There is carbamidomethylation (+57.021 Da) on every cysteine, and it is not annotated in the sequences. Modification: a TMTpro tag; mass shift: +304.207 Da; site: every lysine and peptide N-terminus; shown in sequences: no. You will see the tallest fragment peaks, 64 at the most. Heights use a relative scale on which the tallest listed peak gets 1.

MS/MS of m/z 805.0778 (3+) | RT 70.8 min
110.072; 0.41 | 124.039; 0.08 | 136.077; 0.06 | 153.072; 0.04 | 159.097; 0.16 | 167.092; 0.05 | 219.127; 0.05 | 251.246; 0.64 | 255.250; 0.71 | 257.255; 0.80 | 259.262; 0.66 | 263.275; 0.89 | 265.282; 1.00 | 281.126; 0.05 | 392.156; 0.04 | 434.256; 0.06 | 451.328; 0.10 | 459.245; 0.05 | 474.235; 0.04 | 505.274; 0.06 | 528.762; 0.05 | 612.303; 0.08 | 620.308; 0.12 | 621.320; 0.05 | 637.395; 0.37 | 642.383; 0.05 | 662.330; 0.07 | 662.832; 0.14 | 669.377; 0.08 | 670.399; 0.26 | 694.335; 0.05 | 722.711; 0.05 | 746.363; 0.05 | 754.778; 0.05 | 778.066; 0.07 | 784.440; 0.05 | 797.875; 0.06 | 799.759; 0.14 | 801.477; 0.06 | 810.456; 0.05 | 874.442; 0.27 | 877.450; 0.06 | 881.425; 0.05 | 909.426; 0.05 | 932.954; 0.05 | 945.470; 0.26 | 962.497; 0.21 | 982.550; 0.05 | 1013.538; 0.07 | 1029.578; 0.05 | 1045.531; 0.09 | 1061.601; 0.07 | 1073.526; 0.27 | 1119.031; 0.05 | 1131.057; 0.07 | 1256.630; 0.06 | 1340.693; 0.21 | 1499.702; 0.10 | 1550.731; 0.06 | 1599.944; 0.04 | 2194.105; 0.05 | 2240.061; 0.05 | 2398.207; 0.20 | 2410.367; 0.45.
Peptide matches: {"EVHGM[Oxidation]AQPSQNNYWK": "99%"}
PTMs: oxidation on M5 | Chemical formula: C94[13C]14H163N25[15N]4O31S | Error: -1.1 ppm | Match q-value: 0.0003 | Measured neutral mass: 2412.212 Da | Residues the ladder does not order: V2-M5, P8-N11, N12-Y13
Peak assignments:
110.072; 0.41 = immonium H | 124.039; 0.08 = unassigned | 136.077; 0.06 = immonium Y | 153.072; 0.04 = unassigned | 159.097; 0.16 = unassigned | 167.092; 0.05 = unassigned | 219.127; 0.05 = unassigned | 251.246; 0.64 = unassigned | 255.250; 0.71 = unassigned | 257.255; 0.80 = unassigned | 259.262; 0.66 = unassigned | 263.275; 0.89 = unassigned | 265.282; 1.00 = unassigned | 281.126; 0.05 = unassigned | 392.156; 0.04 = int. NNY | 434.256; 0.06 = b1 | 451.328; 0.10 = y1 | 459.245; 0.05 = unassigned | 474.235; 0.04 = unassigned | 505.274; 0.06 = unassigned | 528.762; 0.05 = b7-NH3^2 | 612.303; 0.08 = unassigned | 620.308; 0.12 = b9-H2O^2 | 621.320; 0.05 = unassigned | 637.395; 0.37 = y2 | 642.383; 0.05 = a3 | 662.330; 0.07 = y8-NH3^2 | 662.832; 0.14 = unassigned | 669.377; 0.08 = unassigned | 670.399; 0.26 = unassigned | 694.335; 0.05 = unassigned | 722.711; 0.05 = unassigned | 746.363; 0.05 = unassigned | 754.778; 0.05 = unassigned | 778.066; 0.07 = unassigned | 784.440; 0.05 = unassigned | 797.875; 0.06 = unassigned | 799.759; 0.14 = unassigned | 801.477; 0.06 = unassigned | 810.456; 0.05 = unassigned | 874.442; 0.27 = b5 | 877.450; 0.06 = unassigned | 881.425; 0.05 = unassigned | 909.426; 0.05 = unassigned | 932.954; 0.05 = unassigned | 945.470; 0.26 = b6 | 962.497; 0.21 = unassigned | 982.550; 0.05 = unassigned | 1013.538; 0.07 = unassigned | 1029.578; 0.05 = unassigned | 1045.531; 0.09 = a7 | 1061.601; 0.07 = unassigned | 1073.526; 0.27 = b7 | 1119.031; 0.05 = unassigned | 1131.057; 0.07 = unassigned | 1256.630; 0.06 = unassigned | 1340.693; 0.21 = y8 | 1499.702; 0.10 = b11 | 1550.731; 0.06 = unassigned | 1599.944; 0.04 = unassigned | 2194.105; 0.05 = unassigned | 2240.061; 0.05 = unassigned | 2398.207; 0.20 = unassigned | 2410.367; 0.45 = unassigned.

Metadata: The biological material was derived from Cricetulus griseus. Sample conditions: run type: fraction series; strain: CHO-K1 GS; material: cells; extract: tryptic peptides, high pH reversed-phase fraction; fraction: fraction 3. Digestion of the proteins employed trypsin. The mass spectrometer was timsTOF Pro.